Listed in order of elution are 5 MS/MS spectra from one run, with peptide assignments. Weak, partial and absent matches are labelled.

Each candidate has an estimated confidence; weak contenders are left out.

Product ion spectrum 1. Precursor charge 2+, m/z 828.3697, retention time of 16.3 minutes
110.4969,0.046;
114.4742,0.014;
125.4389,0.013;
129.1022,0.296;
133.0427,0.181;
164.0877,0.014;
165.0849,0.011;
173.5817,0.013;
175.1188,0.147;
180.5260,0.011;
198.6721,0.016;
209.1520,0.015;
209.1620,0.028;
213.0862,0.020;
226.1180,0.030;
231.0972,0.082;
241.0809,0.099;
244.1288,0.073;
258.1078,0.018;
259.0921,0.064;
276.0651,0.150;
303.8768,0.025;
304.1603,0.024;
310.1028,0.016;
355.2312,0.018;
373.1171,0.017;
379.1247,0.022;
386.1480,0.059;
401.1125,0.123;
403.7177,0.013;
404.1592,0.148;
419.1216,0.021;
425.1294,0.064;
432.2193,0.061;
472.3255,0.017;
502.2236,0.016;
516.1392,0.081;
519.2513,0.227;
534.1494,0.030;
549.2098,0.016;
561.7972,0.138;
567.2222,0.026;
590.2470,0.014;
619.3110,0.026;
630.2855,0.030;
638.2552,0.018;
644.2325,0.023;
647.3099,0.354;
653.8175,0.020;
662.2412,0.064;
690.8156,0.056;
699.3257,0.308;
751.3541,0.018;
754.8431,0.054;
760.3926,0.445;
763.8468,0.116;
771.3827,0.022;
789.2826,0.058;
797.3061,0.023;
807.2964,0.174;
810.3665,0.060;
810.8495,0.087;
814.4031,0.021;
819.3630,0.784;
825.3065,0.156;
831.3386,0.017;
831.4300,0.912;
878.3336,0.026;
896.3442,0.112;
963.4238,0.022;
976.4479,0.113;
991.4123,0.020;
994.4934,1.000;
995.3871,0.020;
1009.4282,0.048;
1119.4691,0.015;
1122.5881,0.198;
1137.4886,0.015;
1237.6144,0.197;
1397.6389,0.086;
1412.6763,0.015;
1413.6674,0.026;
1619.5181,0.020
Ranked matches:
- EEC(cam)DKYALQSQQ(deam)R [95%]
Assignments: 175.1188 = y1+, 304.1603 = y2+, 432.2193 = y3+, 519.2513 = y4+, 647.3099 = y5+, 760.3926 = y6+, 831.4300 = y7+, 994.4934 = y8+, 1122.5881 = y9+, 561.7972 = y9++, 1237.6144 = y10+, 619.3110 = y10++, 1397.6389 = y11+, 699.3257 = y11++, 763.8468 = y12++, 259.0921 = b2+, 419.1216 = b3+, 534.1494 = b4+, 662.2412 = b5+, 825.3065 = b6+, 896.3442 = b7+, 1009.4282 = b8+, 1137.4886 = b9+, 502.2236 = y4-NH3+, 630.2855 = y5-NH3+, 814.4031 = y7-NH3+, 690.8156 = y11-NH3++, 754.8431 = y12-H2O++, 241.0809 = b2-H2O+, 401.1125 = b3-H2O+, 516.1392 = b4-H2O+, 644.2325 = b5-H2O+, 807.2964 = b6-H2O+, 878.3336 = b7-H2O+, 991.4123 = b8-H2O+, 1119.4691 = b9-H2O+, 231.0972 = a2+, 797.3061 = a6+, 819.3630 = precursor-H2O++, 244.1288 = internal-DK, 258.1078 = internal-QQ(deam), 276.0651 = internal-C(cam)D, 404.1592 = internal-C(cam)DK, 567.2222 = internal-C(cam)DKY, 133.0427 = imm C(cam)

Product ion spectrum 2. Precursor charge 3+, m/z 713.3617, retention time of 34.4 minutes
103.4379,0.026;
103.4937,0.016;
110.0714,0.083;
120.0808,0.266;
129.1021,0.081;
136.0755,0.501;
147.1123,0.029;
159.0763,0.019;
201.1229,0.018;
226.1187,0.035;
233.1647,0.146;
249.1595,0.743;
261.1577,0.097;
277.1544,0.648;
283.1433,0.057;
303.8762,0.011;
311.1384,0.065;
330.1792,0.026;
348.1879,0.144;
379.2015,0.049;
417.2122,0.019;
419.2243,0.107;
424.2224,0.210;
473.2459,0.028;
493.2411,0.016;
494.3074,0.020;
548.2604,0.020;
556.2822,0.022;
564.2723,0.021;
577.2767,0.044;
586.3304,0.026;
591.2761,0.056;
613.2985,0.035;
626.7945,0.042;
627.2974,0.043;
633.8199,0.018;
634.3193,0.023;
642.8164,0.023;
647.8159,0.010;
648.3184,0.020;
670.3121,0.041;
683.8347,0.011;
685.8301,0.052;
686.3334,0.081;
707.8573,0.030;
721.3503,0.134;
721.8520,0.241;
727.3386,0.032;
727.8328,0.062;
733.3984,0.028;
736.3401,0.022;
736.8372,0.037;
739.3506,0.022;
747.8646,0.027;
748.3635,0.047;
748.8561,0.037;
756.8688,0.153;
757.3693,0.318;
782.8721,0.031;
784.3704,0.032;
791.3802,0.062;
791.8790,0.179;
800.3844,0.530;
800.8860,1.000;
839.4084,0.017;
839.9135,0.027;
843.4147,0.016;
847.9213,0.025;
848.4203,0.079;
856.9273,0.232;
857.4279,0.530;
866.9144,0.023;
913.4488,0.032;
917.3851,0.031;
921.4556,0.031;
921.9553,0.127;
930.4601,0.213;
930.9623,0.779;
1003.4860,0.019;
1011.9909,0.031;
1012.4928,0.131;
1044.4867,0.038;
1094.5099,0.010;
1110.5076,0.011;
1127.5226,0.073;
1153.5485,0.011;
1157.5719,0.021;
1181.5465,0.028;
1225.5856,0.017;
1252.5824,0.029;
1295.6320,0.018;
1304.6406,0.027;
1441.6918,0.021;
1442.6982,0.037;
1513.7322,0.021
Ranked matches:
- LYFLSAASRPLC(cam)SGGHASNK with an M+2 precursor [99%]
Assignments: 147.1123 = y1+, 261.1577 = y2+, 348.1879 = y3+, 419.2243 = y4+, 556.2822 = y5+, 613.2985 = y6+, 917.3851 = y9+, 1127.5226 = y11+, 685.8301 = y13++, 1441.6918 = y14+, 721.3503 = y14++, 756.8688 = y15++, 800.3844 = y16++, 856.9273 = y17++, 930.4601 = y18++, 1011.9909 = y19++, 277.1544 = b2+, 424.2224 = b3+, 129.1021 = y1-H2O+, 330.1792 = y3-H2O+, 739.3506 = y8-H2O+, 747.8646 = y15-H2O++, 791.3802 = y16-H2O++, 791.8790 = y16-NH3++, 847.9213 = y17-H2O++, 848.4203 = y17-NH3++, 921.4556 = y18-H2O++, 921.9553 = y18-NH3++, 1003.4860 = y19-NH3++, 249.1595 = a2+, 159.0763 = internal-SA, 201.1229 = internal-LS, 283.1433 = internal-YF-CO, 311.1384 = internal-YF, 110.0714 = imm H, 120.0808 = imm F, 136.0755 = imm Y, 686.3334 = y13++ isotope, 721.8520 = y14++ isotope, 748.3635 = y15-H2O++ isotope, 757.3693 = y15++ isotope, 800.8860 = y16++ isotope, 857.4279 = y17++ isotope, 930.9623 = y18++ isotope, 1012.4928 = y19++ isotope, 1442.6982 = y14+ isotope

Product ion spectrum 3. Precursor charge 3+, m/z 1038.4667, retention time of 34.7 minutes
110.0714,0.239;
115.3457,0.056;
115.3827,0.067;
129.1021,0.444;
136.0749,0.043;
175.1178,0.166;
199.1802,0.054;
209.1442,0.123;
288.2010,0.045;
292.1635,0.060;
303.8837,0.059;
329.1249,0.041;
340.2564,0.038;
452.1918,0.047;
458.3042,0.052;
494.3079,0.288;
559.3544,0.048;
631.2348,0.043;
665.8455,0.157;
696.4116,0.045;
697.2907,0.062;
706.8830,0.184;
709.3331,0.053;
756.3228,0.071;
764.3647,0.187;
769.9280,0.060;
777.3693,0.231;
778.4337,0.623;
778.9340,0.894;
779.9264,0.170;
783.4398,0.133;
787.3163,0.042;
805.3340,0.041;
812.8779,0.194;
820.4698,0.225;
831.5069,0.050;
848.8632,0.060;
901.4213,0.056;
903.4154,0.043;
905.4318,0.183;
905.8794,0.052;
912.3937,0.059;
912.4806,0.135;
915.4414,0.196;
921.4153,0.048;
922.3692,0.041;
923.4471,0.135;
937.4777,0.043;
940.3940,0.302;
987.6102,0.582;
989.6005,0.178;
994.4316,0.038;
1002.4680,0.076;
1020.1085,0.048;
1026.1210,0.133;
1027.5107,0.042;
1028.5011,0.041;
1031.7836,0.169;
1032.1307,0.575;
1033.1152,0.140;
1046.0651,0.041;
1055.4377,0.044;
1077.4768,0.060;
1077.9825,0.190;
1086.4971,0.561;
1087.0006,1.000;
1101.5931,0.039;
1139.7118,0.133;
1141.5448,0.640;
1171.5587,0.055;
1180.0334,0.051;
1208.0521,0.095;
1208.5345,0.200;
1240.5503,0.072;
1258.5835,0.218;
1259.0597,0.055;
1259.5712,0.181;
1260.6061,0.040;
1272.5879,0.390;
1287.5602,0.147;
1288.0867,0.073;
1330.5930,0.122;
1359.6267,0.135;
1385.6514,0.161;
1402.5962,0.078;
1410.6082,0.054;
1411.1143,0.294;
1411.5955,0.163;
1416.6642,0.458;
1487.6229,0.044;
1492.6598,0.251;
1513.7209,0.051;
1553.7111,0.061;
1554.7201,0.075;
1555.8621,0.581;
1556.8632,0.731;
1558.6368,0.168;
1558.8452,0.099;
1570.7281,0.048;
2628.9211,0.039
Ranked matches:
- KYC(cam)SGTGWPSFSEAHGTSGSDESHTGILR with an M+2 precursor [99%]
Assignments: 175.1178 = y1+, 288.2010 = y2+, 458.3042 = y4+, 559.3544 = y5+, 696.4116 = y6+, 783.4398 = y7+, 912.4806 = y8+, 1027.5107 = y9+, 1171.5587 = y11+, 1258.5835 = y12+, 1359.6267 = y13+, 1416.6642 = y14+, 1553.7111 = y15+, 777.3693 = y15++, 812.8779 = y16++, 1086.4971 = y21++, 1208.0521 = y23++, 1330.5930 = y26++, 1410.6082 = y27++, 292.1635 = b2+, 452.1918 = b3+, 697.2907 = b6+, 940.3940 = b8+, 1487.6229 = b13+, 1558.6368 = b14+, 912.3937 = y18-NH3++, 1077.4768 = y21-H2O++, 1077.9825 = y21-NH3++, 922.3692 = b8-H2O+, 1031.7836 = precursor-H2O+++, 1032.1307 = precursor-NH3+++, 110.0714 = imm H, 136.0749 = imm Y, 1087.0006 = y21++ isotope, 1411.1143 = y27++ isotope, 1554.7201 = y15+ isotope

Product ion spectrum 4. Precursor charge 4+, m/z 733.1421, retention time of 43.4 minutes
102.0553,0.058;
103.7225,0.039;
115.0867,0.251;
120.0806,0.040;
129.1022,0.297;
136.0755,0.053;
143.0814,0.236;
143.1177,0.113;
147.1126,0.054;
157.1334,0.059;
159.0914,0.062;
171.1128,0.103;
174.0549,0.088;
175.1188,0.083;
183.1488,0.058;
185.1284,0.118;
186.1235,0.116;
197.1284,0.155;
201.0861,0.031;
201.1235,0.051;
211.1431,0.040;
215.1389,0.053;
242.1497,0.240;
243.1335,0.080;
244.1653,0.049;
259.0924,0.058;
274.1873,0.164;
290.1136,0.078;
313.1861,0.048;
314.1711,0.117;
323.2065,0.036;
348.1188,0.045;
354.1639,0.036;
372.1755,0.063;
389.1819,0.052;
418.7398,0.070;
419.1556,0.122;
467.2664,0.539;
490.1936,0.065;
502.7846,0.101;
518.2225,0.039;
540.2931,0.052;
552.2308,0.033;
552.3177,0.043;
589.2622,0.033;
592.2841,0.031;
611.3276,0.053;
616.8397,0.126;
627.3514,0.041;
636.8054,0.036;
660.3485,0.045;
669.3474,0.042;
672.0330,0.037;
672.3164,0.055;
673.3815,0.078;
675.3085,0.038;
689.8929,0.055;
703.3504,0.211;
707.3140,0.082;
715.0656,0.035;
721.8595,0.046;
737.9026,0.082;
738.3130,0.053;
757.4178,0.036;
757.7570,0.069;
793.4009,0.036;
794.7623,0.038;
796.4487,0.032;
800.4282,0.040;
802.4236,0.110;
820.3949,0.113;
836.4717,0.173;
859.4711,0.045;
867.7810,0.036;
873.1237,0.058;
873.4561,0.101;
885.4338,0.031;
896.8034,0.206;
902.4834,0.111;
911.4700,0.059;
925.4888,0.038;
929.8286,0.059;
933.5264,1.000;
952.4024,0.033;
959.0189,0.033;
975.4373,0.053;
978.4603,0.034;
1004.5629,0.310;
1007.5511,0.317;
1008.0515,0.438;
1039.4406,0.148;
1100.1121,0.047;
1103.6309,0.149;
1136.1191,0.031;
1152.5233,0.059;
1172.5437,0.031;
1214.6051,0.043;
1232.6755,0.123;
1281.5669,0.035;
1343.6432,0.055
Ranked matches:
- AAVAW(diox)EAGKPLSIEEIEVAPPKAHEVR [85%]
- something unlisted [15%]
Assignments: 175.1188 = y1+, 274.1873 = y2+, 540.2931 = y4+, 611.3276 = y5+, 836.4717 = y7+, 418.7398 = y7++, 933.5264 = y8+, 467.2664 = y8++, 1004.5629 = y9+, 502.7846 = y9++, 1103.6309 = y10+, 552.3177 = y10++, 1232.6755 = y11+, 616.8397 = y11++, 673.3815 = y12++, 737.9026 = y13++, 802.4236 = y14++, 902.4834 = y16++, 959.0189 = y17++, 1007.5511 = y18++, 672.0330 = y18+++, 1100.1121 = y20++, 757.4178 = y21+++, 800.4282 = y22+++, 873.1237 = y23+++, 896.8034 = y24+++, 929.8286 = y25+++, 143.0814 = b2+, 242.1497 = b3+, 313.1861 = b4+, 115.0867 = a2+, 143.1177 = internal-AV-CO, 171.1128 = internal-AV, 183.1488 = internal-PL-CO, 186.1235 = internal-GK, 201.0861 = internal-EA, 201.1235 = internal-LS, 211.1431 = internal-PL, 215.1389 = internal-IE-CO, 243.1335 = internal-IE, 259.0924 = internal-EE, 290.1136 = internal-AW(diox), 323.2065 = internal-PPK, 348.1188 = internal-W(diox)E, 354.1639 = internal-IEE-H2O, 372.1755 = internal-IEE, 389.1819 = internal-VAW(diox), 419.1556 = internal-AW(diox)E, 490.1936 = internal-AW(diox)EA, 518.2225 = internal-VAW(diox)E, 660.3485 = internal-PPKAHE, 669.3474 = internal-PLSIEE, 102.0553 = imm E, 159.0914 = imm W, 757.7570 = y21+++ isotope, 873.4561 = y23+++ isotope, 1008.0515 = y18++ isotope

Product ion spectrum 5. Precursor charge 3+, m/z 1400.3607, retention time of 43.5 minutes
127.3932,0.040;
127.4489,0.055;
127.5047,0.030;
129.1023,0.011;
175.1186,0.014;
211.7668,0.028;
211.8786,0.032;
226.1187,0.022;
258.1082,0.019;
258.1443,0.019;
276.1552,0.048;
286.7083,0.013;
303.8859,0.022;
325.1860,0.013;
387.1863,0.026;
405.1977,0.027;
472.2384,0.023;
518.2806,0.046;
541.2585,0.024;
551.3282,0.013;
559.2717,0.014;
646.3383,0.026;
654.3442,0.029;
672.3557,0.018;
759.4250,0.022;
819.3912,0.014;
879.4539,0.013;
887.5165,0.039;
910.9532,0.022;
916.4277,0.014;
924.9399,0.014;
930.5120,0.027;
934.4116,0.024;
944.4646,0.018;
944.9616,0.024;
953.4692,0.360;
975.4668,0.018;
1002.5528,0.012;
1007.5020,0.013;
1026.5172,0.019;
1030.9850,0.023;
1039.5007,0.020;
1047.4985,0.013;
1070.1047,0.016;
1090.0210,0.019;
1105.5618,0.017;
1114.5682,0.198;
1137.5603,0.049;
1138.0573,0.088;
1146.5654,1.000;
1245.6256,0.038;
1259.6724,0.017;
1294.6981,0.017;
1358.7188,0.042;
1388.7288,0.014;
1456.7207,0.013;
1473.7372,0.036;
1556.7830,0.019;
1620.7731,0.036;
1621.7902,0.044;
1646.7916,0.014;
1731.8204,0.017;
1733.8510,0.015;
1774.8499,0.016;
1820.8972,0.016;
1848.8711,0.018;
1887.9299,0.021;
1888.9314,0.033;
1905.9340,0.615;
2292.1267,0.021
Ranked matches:
- LFAC(cam)EEHPSHKAVWNVLGNLSEIQGEVLSFDGNRTDK with an M+2 precursor [55%]
- something unlisted [45%]
Assignments: 1039.5007 = y9+, 1090.0210 = y20++, 2292.1267 = y21+, 1146.5654 = y21++, 1905.9340 = b16+, 953.4692 = b16++, 1473.7372 = b26++, 129.1023 = y1-H2O+, 672.3557 = y6-H2O+, 1137.5603 = y21-H2O++, 1138.0573 = y21-NH3++, 1887.9299 = b16-H2O+, 1888.9314 = b16-NH3+, 944.4646 = b16-H2O++, 944.9616 = b16-NH3++

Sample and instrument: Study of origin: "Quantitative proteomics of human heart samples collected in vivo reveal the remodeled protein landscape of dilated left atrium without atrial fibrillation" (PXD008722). The sample was sourced from Homo sapiens. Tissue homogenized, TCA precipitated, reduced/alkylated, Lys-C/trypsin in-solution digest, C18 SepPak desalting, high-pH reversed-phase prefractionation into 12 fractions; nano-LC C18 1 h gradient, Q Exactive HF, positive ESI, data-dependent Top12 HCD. Sample conditions: material: right atrium biopsy; clinical group: mitral valve regurgitation; fraction: 7. The enzyme used for digestion was trypsin. Fragmentation method: HCD.